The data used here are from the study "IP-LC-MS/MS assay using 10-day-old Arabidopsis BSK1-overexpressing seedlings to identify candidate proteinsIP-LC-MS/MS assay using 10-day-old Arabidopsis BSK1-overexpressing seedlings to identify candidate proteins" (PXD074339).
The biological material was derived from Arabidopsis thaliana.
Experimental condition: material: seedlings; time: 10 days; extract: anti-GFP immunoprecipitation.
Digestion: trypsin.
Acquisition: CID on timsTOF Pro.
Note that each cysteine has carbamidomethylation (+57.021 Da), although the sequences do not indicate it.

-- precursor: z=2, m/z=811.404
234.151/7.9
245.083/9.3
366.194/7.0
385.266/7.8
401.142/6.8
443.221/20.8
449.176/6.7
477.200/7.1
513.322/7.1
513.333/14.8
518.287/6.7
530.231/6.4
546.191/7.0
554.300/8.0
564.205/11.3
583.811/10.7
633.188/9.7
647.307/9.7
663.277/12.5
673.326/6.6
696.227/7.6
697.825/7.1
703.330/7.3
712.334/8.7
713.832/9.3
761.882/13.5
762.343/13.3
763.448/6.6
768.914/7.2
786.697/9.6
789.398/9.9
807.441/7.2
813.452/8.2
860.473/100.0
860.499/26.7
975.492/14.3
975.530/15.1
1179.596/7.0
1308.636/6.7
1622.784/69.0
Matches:
  VVDEGFDPSYGARPL (90%)
Mods: none
Elemental formula: C73H108N18O24
Calculated mass: 1620.7784 Da
Backbone bonds with an ion: 8 of 14
Precursor neutral mass: 1620.793 Da
Interpreted peaks:
  385.266 y3
  443.221 b4
  513.322 y5
  647.307 b6
  703.330 y13-18(2+)
  712.334 y13(2+)
  761.882 y14(2+)
  762.343 b7
  860.473 y8
  975.492 y9
  1179.596 y11
  1308.636 y12